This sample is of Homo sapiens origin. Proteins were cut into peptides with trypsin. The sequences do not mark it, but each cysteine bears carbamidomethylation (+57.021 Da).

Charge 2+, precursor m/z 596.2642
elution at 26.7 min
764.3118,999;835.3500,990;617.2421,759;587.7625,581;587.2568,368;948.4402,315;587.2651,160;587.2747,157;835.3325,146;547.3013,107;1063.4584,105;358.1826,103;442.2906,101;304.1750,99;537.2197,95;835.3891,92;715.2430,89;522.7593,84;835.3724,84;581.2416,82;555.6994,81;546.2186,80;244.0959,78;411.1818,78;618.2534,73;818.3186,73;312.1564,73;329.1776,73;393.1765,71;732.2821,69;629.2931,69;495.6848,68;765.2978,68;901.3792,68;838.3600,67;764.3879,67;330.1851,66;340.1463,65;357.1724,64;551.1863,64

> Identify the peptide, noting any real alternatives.
1. QDIAFAY[+79.9663]QR (0.99)

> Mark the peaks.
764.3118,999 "y(5)+";835.3500,990 "y(6)+";617.2421,759 "y(4)+";587.7625,581 "?";587.2568,368 "precursor-H2O++";948.4402,315 "y(7)+";587.2651,160 "?";587.2747,157 "?";835.3325,146 "?";547.3013,107 "?";1063.4584,105 "y(8)+";358.1826,103 "?";442.2906,101 "?";304.1750,99 "?";537.2197,95 "?";835.3891,92 "?";715.2430,89 "?";522.7593,84 "?";835.3724,84 "?";581.2416,82 "?";555.6994,81 "?";546.2186,80 "?";244.0959,78 "b(2)+";411.1818,78 "b(4)-NH3+";618.2534,73 "?";818.3186,73 "y(6)-NH3+";312.1564,73 "?";329.1776,73 "a(3)+";393.1765,71 "?";732.2821,69 "?";629.2931,69 "b(6)-NH3+";495.6848,68 "?";765.2978,68 "?";901.3792,68 "?";838.3600,67 "?";764.3879,67 "?";330.1851,66 "?";340.1463,65 "b(3)-NH3+";357.1724,64 "b(3)+";551.1863,64 "?"

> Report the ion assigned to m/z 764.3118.
mz=764.3118; ion=y(5)+; description=the last 5 residues (FAYQR), charge 1+